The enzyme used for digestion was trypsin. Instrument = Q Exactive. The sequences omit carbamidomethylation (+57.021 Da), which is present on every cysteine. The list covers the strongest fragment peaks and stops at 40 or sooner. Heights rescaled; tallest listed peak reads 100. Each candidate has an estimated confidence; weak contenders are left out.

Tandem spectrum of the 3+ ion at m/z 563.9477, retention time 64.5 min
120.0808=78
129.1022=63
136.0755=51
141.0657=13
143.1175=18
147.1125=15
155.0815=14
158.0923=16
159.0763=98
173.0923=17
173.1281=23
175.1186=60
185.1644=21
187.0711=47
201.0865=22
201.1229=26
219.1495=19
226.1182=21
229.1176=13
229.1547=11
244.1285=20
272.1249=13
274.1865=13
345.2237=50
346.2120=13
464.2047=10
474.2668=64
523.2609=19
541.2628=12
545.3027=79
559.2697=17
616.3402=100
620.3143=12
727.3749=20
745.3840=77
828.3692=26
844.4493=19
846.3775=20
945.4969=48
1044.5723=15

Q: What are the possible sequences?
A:
1) DATDDKVTVEAAEAVR | 0.99

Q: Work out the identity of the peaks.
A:
m/z 616.3402: y6
m/z 159.0763: a2
m/z 545.3027: y5
m/z 745.3840: y7
m/z 474.2668: y4
m/z 175.1186: y1
m/z 345.2237: y3
m/z 945.4969: y9
m/z 187.0711: b2
m/z 828.3692: b8-H2O
m/z 201.1229: internal VT
m/z 173.1281: internal VT-CO
m/z 201.0865: internal EA
m/z 727.3749: y7-H2O
m/z 846.3775: b8
m/z 244.1285: internal DK
m/z 844.4493: y8
m/z 173.0923: internal AT
m/z 158.0923: y1-NH3
m/z 1044.5723: y10
m/z 155.0815: internal AT-H2O
m/z 272.1249: internal EAA
m/z 274.1865: y2
m/z 229.1176: internal VE